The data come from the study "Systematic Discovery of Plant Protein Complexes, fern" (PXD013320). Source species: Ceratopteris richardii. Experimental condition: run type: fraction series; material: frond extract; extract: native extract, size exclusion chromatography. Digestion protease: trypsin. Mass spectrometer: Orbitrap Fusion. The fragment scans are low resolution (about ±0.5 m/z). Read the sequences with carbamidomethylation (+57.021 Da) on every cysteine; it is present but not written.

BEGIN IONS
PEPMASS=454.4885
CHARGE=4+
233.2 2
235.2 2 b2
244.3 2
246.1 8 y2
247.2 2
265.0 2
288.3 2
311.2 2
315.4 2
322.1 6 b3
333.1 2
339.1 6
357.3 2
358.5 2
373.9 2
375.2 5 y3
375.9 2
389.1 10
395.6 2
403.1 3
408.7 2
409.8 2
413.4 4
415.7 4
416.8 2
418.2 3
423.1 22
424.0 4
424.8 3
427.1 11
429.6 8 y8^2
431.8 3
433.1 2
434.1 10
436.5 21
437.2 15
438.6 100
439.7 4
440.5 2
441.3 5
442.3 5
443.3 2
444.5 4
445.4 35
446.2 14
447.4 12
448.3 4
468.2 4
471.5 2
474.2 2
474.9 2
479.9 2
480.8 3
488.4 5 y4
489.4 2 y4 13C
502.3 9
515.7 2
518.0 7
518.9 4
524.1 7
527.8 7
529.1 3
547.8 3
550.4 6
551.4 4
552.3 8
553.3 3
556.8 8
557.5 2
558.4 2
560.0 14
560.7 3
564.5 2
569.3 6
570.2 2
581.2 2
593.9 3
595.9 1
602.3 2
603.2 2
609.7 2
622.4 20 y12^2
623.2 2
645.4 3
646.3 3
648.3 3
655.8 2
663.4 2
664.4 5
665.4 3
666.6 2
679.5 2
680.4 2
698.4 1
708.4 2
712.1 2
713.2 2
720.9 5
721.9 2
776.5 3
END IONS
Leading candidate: M(ox)SSHIGSLKPGDTLEVK, very high, 98%
Modifications: oxidation on M1 | Chemical formula: C77H131N21O27S | Error: +0.3 ppm | Matched intensity: 10% | Organism: Ceratopteris richardii